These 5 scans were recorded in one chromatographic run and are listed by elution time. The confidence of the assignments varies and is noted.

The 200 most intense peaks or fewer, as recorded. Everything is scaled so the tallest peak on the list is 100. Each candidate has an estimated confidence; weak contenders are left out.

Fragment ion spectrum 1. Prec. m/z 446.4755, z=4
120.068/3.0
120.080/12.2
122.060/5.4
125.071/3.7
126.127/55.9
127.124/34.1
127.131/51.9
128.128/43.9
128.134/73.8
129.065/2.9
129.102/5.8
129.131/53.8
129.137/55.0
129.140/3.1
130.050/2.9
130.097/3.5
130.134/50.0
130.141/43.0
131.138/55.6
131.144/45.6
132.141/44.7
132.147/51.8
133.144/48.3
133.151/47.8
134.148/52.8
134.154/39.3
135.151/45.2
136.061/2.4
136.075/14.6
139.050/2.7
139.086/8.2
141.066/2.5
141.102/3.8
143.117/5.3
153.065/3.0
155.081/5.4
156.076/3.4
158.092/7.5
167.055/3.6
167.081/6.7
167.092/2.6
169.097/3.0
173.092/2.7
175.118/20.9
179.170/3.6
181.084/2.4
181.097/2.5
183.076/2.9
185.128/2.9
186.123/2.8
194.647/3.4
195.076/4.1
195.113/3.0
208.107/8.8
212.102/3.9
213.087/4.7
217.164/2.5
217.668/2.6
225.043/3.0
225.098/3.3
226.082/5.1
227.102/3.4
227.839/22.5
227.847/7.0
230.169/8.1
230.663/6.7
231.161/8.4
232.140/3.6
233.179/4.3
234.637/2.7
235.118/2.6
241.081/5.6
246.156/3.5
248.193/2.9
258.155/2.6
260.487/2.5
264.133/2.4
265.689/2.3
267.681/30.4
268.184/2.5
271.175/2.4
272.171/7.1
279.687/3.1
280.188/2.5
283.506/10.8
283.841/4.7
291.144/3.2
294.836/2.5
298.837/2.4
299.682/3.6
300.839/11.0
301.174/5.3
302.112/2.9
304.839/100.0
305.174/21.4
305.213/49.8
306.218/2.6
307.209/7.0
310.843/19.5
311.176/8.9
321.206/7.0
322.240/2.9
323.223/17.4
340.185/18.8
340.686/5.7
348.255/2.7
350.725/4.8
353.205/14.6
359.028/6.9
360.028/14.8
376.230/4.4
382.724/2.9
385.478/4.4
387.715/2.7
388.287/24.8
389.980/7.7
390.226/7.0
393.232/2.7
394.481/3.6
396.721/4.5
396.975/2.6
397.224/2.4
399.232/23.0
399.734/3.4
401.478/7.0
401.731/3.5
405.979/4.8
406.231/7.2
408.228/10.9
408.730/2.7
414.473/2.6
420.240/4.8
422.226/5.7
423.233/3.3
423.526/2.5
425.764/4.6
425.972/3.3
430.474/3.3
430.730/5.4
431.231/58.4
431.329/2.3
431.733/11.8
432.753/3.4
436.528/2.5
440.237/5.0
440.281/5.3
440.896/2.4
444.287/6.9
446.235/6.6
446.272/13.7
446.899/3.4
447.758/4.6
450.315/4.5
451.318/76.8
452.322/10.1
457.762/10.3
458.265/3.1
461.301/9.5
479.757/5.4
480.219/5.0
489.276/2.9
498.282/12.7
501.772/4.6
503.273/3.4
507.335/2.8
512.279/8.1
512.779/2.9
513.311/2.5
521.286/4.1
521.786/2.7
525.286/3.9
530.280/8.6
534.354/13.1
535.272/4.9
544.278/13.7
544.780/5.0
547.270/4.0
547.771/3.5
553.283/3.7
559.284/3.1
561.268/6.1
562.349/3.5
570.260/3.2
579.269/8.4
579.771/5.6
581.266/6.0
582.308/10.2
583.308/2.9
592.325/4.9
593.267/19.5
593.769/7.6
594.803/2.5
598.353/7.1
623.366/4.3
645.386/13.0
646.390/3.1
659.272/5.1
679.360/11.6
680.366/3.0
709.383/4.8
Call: [TMTpro]-RPM[Oxidation]SS[Phospho]PEM[Oxidation]K[TMTpro] (prob. 95%)
Modifications: a TMTpro tag on the N-terminus, oxidation on M3, phosphorylation on S5, oxidation on M8 and a TMTpro tag on K9
Calculated mass: 1781.8702 Da
Error: +1.5 ppm
Neutral mass: 1781.873 Da
Fragment annotation: 451.318: y_1, 128.134: reporter ion, 431.231: b_5-H3PO4^2+, 126.127: reporter ion, 131.138: reporter ion, 129.137: reporter ion, 129.131: reporter ion, 134.148: reporter ion, 127.131: reporter ion, 132.147: reporter ion, 130.134: reporter ion, 305.213: tag ion, 133.144: reporter ion, 133.151: reporter ion, 131.144: reporter ion, 135.151: reporter ion, 132.141: reporter ion, 128.128: reporter ion, 130.141: reporter ion, 134.154: reporter ion, 127.124: reporter ion, 267.681: y_2-CH4SO^2+, 593.267: b_7^2+, 353.205: b_3^2+, 544.278: b_7-H3PO4^2+, 534.354: y_2-CH4SO, 431.733: b_5-H3PO4^2+ M+1, 452.322: y_1 M+1, 231.161: b_1^2+, 593.769: b_7^2+ M+1, 598.353: y_2, 479.757: b_6-H3PO4^2+, 480.219: b_5^2+, 544.780: b_7-H3PO4^2+ M+1, 709.383: y_3-H2O, 396.721: b_4^2+, 299.682: y_2^2+, 430.474: prec-CH4SO^4+, 129.140: reporter ion, 279.687: b_2^2+, 387.715: b_4-H2O^2+, 306.218: tag ion M+1, 268.184: y_2-CH4SO^2+ M+1, 397.224: b_4^2+ M+1, 271.175: b_2-NH3^2+

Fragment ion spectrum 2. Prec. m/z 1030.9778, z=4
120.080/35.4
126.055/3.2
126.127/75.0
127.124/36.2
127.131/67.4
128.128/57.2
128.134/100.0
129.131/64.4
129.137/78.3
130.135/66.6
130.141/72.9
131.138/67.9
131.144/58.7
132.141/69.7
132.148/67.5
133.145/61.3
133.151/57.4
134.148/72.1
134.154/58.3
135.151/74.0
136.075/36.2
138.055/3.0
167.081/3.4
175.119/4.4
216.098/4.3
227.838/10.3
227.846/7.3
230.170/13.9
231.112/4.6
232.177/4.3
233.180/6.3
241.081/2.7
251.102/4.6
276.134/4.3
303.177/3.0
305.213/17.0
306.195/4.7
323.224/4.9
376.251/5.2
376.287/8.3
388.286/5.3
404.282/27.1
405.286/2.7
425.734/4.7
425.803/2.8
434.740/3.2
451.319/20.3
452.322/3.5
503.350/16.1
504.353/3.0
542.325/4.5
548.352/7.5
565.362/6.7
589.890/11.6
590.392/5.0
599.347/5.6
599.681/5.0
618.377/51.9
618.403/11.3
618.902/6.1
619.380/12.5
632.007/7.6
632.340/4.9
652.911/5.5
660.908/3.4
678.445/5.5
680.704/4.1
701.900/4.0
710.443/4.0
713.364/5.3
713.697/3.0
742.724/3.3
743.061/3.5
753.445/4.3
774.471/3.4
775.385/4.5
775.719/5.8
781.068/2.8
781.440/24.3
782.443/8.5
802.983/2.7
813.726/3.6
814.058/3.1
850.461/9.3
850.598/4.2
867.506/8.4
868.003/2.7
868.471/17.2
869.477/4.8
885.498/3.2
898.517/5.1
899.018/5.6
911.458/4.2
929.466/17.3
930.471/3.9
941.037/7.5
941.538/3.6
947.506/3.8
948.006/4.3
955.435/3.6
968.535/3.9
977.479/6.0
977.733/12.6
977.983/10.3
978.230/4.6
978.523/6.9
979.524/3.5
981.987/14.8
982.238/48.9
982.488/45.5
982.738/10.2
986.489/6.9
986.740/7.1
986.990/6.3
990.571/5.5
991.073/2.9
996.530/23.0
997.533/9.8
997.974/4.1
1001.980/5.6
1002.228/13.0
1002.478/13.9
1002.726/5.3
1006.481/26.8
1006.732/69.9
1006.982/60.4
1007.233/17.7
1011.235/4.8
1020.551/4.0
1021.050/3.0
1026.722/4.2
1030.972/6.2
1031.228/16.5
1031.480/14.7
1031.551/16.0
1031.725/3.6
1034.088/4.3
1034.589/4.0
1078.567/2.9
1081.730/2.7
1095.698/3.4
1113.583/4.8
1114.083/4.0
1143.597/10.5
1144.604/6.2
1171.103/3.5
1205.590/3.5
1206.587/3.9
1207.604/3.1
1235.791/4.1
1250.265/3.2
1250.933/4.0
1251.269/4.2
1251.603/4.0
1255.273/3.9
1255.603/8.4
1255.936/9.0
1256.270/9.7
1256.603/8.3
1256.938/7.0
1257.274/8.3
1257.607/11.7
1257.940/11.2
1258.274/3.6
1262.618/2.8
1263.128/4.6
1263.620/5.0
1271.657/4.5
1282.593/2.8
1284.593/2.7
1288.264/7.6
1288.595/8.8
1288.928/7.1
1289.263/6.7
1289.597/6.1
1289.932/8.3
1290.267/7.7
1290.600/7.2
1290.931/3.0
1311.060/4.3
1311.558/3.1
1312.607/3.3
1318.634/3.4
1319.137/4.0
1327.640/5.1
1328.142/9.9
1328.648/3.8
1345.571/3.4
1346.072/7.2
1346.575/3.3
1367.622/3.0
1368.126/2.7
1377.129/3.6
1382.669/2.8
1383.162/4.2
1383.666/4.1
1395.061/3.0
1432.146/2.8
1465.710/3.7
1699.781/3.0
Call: [TMTpro]-VVDYSQFQES[Phospho]DDADEDYGRDS[Phospho]GPPTK[TMTpro]K[TMTpro] (prob. 99%)
Modifications: a TMTpro tag on the N-terminus, phosphorylation on S10, phosphorylation on S21, a TMTpro tag on K26 and a TMTpro tag on K27
Calculated mass: 4119.8809 Da
Error: +0.3 ppm
Neutral mass: 4119.882 Da
Fragment annotation: 128.134: reporter ion, 129.137: reporter ion, 126.127: reporter ion, 135.151: reporter ion, 130.141: reporter ion, 134.148: reporter ion, 1006.732: prec-H3PO4^4+ M+1, 132.141: reporter ion, 131.138: reporter ion, 132.148: reporter ion, 127.131: reporter ion, 130.135: reporter ion, 129.131: reporter ion, 133.145: reporter ion, 1006.982: prec-H3PO4^4+ M+2, 131.144: reporter ion, 134.154: reporter ion, 133.151: reporter ion, 128.128: reporter ion, 618.377: b_3, 136.075: imm. Y, 127.124: reporter ion, 120.080: imm. F, 404.282: b_1, 1006.481: prec-H3PO4^4+, 781.440: b_4, 996.530: b_6, 451.319: y_1, 1007.233: prec-H3PO4^4+ M+3, 868.471: b_5, 305.213: tag ion, 1031.228: prec^4+ M+1, 503.350: b_2, 1031.480: prec^4+ M+2, 619.380: b_3 M+1, 589.890: y_5^2+, 618.403: y_6^2+, 1143.597: b_7, 997.533: b_6 M+1, 850.461: b_5-H2O, 782.443: b_4 M+1, 376.287: a_1, 632.007: y_11^3+, 978.523: b_6-H2O, 1144.604: b_7 M+1, 1030.972: prec^4+, 618.902: y_6^2+ M+1, 775.719: y_15^3+ M+1, 899.018: y_11-H3PO4^2+ M+1, 652.911: y_7-H3PO4^2+, 713.364: y_13^3+, 898.517: y_11-H3PO4^2+, 590.392: y_5^2+ M+1, 632.340: y_11^3+ M+1, 869.477: b_5 M+1, 1113.583: y_15-H3PO4^2+, 775.385: y_15^3+, 1271.657: b_8, 948.006: y_11^2+ M+1, 1311.060: b_20-H3PO4^2+, 753.445: a_4, 1026.722: prec-NH3^4+, 1235.791: y_6, 1020.551: y_13-H3PO4^2+, 701.900: y_7^2+, 1114.083: y_15-H3PO4^2+ M+1, 968.535: a_6, 947.506: y_11^2+, 813.726: y_16^3+, 1031.725: prec^4+ M+3, 452.322: y_1 M+1, 1171.103: y_16-H3PO4^2+, 979.524: b_6-H2O M+1, 814.058: y_16^3+ M+1, 1311.558: b_20-H3PO4^2+ M+1, 713.697: y_13^3+ M+1, 1021.050: y_13-H3PO4^2+ M+1, 504.353: b_2 M+1, 1699.781: b_12-H3PO4, 405.286: b_1 M+1, 1081.730: y_4

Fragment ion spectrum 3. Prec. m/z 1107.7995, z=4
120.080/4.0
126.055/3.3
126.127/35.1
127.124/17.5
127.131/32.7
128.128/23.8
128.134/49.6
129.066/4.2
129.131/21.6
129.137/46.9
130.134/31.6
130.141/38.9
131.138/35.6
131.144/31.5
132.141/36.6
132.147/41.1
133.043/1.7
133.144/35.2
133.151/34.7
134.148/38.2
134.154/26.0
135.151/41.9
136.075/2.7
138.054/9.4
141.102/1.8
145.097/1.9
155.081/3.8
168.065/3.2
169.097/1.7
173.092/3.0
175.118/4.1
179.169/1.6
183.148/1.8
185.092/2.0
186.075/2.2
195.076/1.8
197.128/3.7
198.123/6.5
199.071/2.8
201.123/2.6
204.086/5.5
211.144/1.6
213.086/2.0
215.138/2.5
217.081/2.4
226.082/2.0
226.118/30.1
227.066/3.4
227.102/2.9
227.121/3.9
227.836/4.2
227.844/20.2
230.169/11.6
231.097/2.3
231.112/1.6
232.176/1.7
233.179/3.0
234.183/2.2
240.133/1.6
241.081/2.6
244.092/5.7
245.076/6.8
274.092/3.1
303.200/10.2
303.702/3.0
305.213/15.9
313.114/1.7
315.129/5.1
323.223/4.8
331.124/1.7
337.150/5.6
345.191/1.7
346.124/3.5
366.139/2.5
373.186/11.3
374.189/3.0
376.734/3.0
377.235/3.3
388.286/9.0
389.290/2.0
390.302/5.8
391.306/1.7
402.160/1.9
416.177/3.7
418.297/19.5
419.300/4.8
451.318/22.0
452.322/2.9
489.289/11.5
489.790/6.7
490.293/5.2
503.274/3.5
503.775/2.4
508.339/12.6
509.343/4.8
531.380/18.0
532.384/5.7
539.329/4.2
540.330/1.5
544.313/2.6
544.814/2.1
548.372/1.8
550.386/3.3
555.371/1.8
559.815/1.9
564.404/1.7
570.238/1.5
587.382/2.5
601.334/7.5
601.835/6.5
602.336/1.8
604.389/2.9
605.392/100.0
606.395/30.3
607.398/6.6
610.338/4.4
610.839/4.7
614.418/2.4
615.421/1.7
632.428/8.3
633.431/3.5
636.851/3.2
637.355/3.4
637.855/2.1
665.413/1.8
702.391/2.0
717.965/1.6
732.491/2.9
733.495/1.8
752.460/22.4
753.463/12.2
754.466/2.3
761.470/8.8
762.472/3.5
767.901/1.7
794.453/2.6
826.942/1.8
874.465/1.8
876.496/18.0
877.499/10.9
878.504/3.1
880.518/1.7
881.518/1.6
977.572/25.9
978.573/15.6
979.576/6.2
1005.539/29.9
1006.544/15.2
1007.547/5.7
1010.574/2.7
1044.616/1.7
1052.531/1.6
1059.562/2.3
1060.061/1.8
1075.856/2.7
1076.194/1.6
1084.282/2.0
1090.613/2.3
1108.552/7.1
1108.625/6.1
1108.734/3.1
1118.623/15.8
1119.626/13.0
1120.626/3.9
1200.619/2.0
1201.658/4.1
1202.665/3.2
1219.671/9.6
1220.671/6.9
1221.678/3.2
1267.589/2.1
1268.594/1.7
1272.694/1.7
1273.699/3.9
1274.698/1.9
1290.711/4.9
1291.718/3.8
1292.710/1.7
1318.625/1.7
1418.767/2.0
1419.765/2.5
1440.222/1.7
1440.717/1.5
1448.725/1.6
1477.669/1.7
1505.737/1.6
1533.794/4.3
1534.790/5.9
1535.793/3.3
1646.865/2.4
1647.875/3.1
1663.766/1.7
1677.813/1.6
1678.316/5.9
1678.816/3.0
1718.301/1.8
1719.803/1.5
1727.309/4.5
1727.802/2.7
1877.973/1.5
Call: [TMTpro]-IITEDELTAQDITEC[Carbamidomethyl]NSNK[TMTpro]ENS[Phospho]EQPQFPGK[TMTpro] (prob. 45%); or [TMTpro]-IITEDELTAQDITEC[Carbamidomethyl]NS[Phospho]NK[TMTpro]ENSEQPQFPGK[TMTpro] (prob. 35%); or [TMTpro]-IITEDELTAQDIT[Phospho]EC[Carbamidomethyl]NSNK[TMTpro]ENSEQPQFPGK[TMTpro] (prob. 20%)
Neutral mass: 4427.169 Da
Fragment annotation, taking the likeliest candidate: 605.392: y_3, 128.134: reporter ion, 129.137: reporter ion, 135.151: reporter ion, 132.147: reporter ion, 130.141: reporter ion, 134.148: reporter ion, 132.141: reporter ion, 131.138: reporter ion, 133.144: reporter ion, 126.127: reporter ion, 133.151: reporter ion, 127.131: reporter ion, 130.134: reporter ion, 131.144: reporter ion, 606.395: y_3 M+1, 226.118: int QP, 1005.539: b_6, 134.154: reporter ion, 977.572: y_6, 128.128: reporter ion, 752.460: y_4, 451.318: y_1, 129.131: reporter ion, 418.297: b_1, 531.380: b_2, 876.496: b_5, 127.124: reporter ion, 305.213: tag ion, 1118.623: b_7, 978.573: y_6 M+1, 1006.544: b_6 M+1, 1119.626: b_7 M+1, 508.339: y_2, 753.463: y_4 M+1, 489.289: y_6^2+, 373.186: int PQF, 877.499: b_5 M+1, 303.200: y_3^2+, 1219.671: b_8, 761.470: b_4, 632.428: b_3, 1220.671: b_8 M+1, 245.076: int ED, 489.790: y_6^2+ M+1, 607.398: y_3 M+2, 198.123: int QP-CO, 979.576: y_6 M+2, 1534.790: b_11 M+1, 390.302: a_1, 532.384: b_2 M+1, 244.092: int QD, 1007.547: b_6 M+2, 490.293: y_6^2+ M+2, 315.129: int AQD, 1290.711: b_9, 419.300: b_1 M+1, 509.343: y_2 M+1, 1533.794: b_11, 1201.658: b_8-H2O, 120.080: imm. F, 1120.626: b_7 M+2, 227.121: int QP M+1, 155.081: int PG, 1291.718: b_9 M+1, 416.177: int TAQD, 197.128: int IT-H2O, 762.472: b_4 M+1, 346.124: int TED, 633.431: b_3 M+1, 227.066: int ED-H2O, 1535.793: b_11 M+2, 1221.678: b_8 M+2, 1202.665: b_8-H2O M+1, 1647.875: b_12 M+1, 878.504: b_5 M+2, 376.734: y_4^2+, 374.189: int PQF M+1, 303.702: y_3^2+ M+1, 173.092: int TA, 452.322: y_1 M+1, 1419.765: b_10 M+1, 215.138: int IT, 587.382: y_3-H2O, 614.418: b_3-H2O, 1646.865: b_12, 217.081: int ED-CO, 231.097: int TE, 754.466: y_4 M+2, 1267.589: y_16-H2O^2+, 213.086: int TE-H2O, 1418.767: b_10, 145.097: int TA-CO, 133.043: imm. C(cam), 1292.710: b_9 M+2, 880.518: y_5, 391.306: a_1 M+1, 1272.694: b_9-H2O, 615.421: b_3-H2O M+1, 1448.725: b_20-NH3^2+, 881.518: y_5 M+1, 1505.737: b_21-NH3^2+

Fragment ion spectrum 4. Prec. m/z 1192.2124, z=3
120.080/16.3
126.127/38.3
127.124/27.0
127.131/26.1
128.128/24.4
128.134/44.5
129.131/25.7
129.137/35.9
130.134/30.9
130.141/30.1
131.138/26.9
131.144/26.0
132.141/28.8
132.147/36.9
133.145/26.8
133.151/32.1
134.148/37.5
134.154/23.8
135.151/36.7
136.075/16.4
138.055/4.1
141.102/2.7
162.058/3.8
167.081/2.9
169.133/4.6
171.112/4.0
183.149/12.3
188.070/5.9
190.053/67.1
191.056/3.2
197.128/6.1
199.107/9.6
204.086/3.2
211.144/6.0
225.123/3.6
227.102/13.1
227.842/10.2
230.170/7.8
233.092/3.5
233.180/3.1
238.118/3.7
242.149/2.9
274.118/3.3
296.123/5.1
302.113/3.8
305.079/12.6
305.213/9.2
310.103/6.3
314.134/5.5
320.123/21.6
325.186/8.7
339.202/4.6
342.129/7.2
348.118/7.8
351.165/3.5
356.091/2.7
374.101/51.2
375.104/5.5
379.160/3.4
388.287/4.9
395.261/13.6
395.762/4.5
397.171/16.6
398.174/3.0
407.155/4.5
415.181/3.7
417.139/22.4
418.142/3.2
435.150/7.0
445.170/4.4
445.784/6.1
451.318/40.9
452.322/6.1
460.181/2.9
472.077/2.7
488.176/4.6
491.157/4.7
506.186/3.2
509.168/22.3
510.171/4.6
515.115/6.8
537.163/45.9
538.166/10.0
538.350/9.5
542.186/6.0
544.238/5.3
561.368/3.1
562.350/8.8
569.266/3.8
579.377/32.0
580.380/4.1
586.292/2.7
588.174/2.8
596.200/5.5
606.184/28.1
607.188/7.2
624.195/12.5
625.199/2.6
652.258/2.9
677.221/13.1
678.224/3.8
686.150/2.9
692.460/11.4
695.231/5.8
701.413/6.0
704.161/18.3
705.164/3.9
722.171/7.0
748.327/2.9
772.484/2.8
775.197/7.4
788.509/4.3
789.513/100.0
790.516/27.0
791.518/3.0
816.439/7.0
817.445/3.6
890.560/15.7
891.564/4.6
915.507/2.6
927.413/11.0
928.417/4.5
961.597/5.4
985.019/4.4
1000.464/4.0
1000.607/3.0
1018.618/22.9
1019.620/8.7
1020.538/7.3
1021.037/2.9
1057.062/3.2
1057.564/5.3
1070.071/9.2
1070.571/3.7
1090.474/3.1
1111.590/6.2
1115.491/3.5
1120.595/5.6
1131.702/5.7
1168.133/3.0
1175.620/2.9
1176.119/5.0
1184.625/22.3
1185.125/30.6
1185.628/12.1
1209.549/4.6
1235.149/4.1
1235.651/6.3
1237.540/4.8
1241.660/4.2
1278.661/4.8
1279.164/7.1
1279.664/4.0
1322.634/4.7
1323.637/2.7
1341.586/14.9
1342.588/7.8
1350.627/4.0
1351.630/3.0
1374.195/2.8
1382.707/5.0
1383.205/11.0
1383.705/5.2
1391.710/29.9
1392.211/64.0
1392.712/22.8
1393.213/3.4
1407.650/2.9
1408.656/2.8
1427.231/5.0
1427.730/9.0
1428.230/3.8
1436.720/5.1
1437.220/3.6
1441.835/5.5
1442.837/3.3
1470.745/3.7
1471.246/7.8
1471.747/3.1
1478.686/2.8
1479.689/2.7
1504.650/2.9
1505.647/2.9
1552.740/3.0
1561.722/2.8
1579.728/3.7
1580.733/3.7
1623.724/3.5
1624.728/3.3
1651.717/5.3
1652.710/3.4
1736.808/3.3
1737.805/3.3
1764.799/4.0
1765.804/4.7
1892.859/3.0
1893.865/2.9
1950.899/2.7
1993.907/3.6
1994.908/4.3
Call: [Acetyl]-M[Oxidation]DS[Phospho]YSAPESTPSASSRPEDYFIGATPLQK[TMTpro] (prob. 98%)
Modifications: acetylation on the N-terminus, oxidation on M1, phosphorylation on S3 and a TMTpro tag on K29
Calculated mass: 3573.6183 Da
Error: -0.8 ppm
Neutral mass: 3573.615 Da
Fragment annotation: 789.513: y_4, 190.053: b_1, 1392.211: y_23^2+ M+1, 374.101: b_3-H3PO4, 537.163: b_4-H3PO4, 128.134: reporter ion, 451.318: y_1, 126.127: reporter ion, 134.148: reporter ion, 132.147: reporter ion, 135.151: reporter ion, 129.137: reporter ion, 133.151: reporter ion, 579.377: y_2, 130.134: reporter ion, 1185.125: y_19^2+ M+1, 130.141: reporter ion, 1391.710: y_23^2+, 132.141: reporter ion, 790.516: y_4 M+1, 127.124: reporter ion, 131.138: reporter ion, 133.145: reporter ion, 127.131: reporter ion, 131.144: reporter ion, 129.131: reporter ion, 128.128: reporter ion, 134.154: reporter ion, 1018.618: y_7, 1392.712: y_23^2+ M+2, 1184.625: y_19^2+, 704.161: b_5-H2O, 136.075: imm. Y, 120.080: imm. F, 890.560: y_5, 395.261: y_4^2+, 227.102: int PE, 305.079: b_2, 624.195: b_5-H3PO4, 183.149: int PL-CO, 1185.628: y_19^2+ M+2, 692.460: y_3, 1383.205: y_23-NH3^2+, 538.166: b_4-H3PO4 M+1, 199.107: int TP, 305.213: tag ion, 1427.730: y_24^2+ M+1, 562.350: y_2-NH3, 1019.620: y_7 M+1, 1471.246: y_25^2+ M+1, 775.197: b_6-H2O, 342.129: int PED, 1279.164: y_21^2+ M+1, 722.171: b_5, 1235.651: y_20^2+ M+1, 452.322: y_1 M+1, 445.784: y_5^2+, 211.144: int PL, 695.231: b_6-H3PO4, 1131.702: y_8, 375.104: b_3-H3PO4 M+1, 1441.835: y_10, 314.134: int PES, 961.597: y_6, 1057.564: y_16^2+ M+1, 1383.705: y_23-NH3^2+ M+1, 296.123: int PES-H2O, 1427.231: y_24^2+, 1176.119: y_19-NH3^2+, 1382.707: y_23-H2O^2+, 1278.661: y_21^2+, 891.564: y_5 M+1, 339.202: int PLQ, 395.762: y_4^2+ M+1, 580.380: y_2 M+1, 1235.149: y_20^2+, 171.112: int IG, 1279.664: y_21^2+ M+2, 705.164: b_5-H2O M+1, 1428.230: y_24^2+ M+2, 162.058: a_1, 1470.745: y_25^2+, 415.181: int PEST, 1393.213: y_23^2+ M+3, 1442.837: y_10 M+1, 1057.062: y_16^2+, 191.056: b_1 M+1, 1471.747: y_25^2+ M+2, 561.368: y_2-H2O, 1000.607: y_7-H2O, 791.518: y_4 M+2, 652.258: int PEDYF, 242.149: int LQ, 1175.620: y_19-H2O^2+, 772.484: y_4-NH3, 586.292: int PSASSR, 472.077: b_3, 625.199: b_5-H3PO4 M+1

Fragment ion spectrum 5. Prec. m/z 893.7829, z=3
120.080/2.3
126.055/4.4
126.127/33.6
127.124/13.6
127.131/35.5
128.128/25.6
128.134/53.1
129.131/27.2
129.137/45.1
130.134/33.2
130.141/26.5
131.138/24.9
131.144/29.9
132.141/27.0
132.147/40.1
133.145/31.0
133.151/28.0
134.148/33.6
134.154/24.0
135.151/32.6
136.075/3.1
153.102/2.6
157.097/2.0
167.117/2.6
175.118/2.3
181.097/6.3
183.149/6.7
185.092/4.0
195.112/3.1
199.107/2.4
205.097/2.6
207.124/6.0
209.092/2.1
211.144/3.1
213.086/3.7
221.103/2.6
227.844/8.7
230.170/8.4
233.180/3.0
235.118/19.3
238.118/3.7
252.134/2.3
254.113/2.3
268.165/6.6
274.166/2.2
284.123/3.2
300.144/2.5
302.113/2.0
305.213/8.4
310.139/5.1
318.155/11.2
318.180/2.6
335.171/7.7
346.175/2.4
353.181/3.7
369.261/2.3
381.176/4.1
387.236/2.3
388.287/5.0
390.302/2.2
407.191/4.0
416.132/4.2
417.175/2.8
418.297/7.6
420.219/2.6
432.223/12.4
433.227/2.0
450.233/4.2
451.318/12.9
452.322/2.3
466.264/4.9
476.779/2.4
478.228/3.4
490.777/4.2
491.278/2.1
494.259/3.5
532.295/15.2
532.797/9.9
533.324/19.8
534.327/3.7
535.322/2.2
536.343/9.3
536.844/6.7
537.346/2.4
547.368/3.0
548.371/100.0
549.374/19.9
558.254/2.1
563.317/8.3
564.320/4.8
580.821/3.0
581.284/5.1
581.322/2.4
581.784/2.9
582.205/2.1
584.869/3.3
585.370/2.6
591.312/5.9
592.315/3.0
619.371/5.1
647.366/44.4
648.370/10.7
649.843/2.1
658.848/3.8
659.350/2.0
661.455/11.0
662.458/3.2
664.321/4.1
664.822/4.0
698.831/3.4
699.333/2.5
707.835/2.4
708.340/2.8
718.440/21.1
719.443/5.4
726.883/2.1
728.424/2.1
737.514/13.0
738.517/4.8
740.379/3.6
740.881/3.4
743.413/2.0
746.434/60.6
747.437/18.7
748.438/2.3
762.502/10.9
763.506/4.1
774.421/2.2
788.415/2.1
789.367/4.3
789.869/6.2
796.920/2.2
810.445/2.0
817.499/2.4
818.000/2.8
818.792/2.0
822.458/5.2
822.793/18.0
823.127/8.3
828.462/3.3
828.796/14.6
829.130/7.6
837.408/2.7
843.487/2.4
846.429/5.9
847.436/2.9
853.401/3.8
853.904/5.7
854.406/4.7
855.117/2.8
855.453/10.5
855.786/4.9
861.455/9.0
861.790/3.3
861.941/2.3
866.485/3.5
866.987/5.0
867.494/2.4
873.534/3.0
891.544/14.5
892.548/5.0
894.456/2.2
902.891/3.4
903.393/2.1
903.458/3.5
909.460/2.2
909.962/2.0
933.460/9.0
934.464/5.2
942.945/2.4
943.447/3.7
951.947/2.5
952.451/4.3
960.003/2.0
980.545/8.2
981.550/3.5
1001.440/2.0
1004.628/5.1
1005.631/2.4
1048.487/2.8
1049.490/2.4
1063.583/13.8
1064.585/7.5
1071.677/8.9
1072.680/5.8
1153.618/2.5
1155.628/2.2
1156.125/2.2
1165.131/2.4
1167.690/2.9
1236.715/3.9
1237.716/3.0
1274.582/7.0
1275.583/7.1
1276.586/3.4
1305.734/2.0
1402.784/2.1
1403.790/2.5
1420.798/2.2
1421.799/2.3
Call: [TMTpro]-LDNVPHT[Phospho]PS[Phospho]SYIETLPK[TMTpro] (prob. 75%); or [TMTpro]-LDNVPHT[Phospho]PSS[Phospho]YIETLPK[TMTpro] (prob. 20%)
Neutral mass: 2678.327 Da
Fragment annotation, taking the likeliest candidate: 548.371: y_2, 746.434: b_4, 128.134: reporter ion, 129.137: reporter ion, 647.366: b_3, 132.147: reporter ion, 127.131: reporter ion, 126.127: reporter ion, 134.148: reporter ion, 130.134: reporter ion, 135.151: reporter ion, 133.145: reporter ion, 131.144: reporter ion, 133.151: reporter ion, 129.131: reporter ion, 132.141: reporter ion, 130.141: reporter ion, 128.128: reporter ion, 131.138: reporter ion, 134.154: reporter ion, 718.440: a_4, 549.374: y_2 M+1, 533.324: b_2, 235.118: int PH, 747.437: b_4 M+1, 532.295: b_7-H3PO4^2+, 891.544: y_5, 1063.583: b_7-H3PO4, 127.124: reporter ion, 451.318: y_1, 661.455: y_3, 762.502: y_4, 648.370: b_3 M+1, 532.797: b_7-H3PO4^2+ M+1, 305.213: tag ion, 980.545: b_6, 418.297: b_1, 1064.585: b_7-H3PO4 M+1, 183.149: int LP-CO, 789.869: b_11-H3PO4^2+ M+1, 207.124: int PH-CO, 719.443: a_4 M+1, 1004.628: y_6, 581.284: b_7^2+, 619.371: a_3, 892.548: y_5 M+1, 789.367: b_11-H3PO4^2+, 416.132: int PHT[Phospho], 490.777: b_6^2+, 763.506: y_4 M+1, 664.321: b_9-H3PO4^2+, 664.822: b_9-H3PO4^2+ M+1, 1236.715: y_8-H2O, 534.327: b_2 M+1, 981.550: b_6 M+1, 662.458: y_3 M+1, 211.144: int LP, 136.075: imm. Y, 873.534: y_5-H2O, 580.821: b_8-H3PO4^2+, 1237.716: y_8-H2O M+1, 1167.690: y_7, 581.784: b_7^2+ M+1, 708.340: b_10-H3PO4^2+ M+1, 707.835: b_10-H3PO4^2+, 843.487: b_5, 581.322: b_8-H3PO4^2+ M+1, 1005.631: y_6 M+1, 1421.799: y_10-H3PO4 M+1, 452.322: y_1 M+1, 748.438: b_4 M+2, 390.302: a_1, 1420.798: y_10-H3PO4, 491.278: b_6^2+ M+1, 728.424: b_4-H2O

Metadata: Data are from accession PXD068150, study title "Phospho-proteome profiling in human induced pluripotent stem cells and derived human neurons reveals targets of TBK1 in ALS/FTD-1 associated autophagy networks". The sample analysed here came from Homo sapiens. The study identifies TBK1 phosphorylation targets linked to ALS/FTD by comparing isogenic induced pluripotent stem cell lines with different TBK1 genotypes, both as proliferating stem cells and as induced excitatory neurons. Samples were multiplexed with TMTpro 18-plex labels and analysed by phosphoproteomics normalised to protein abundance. Experimental condition: method: TMTpro 18-plex, Orbitrap HCD MS2. The digesting enzyme was trypsin. Precursors were fragmented using HCD.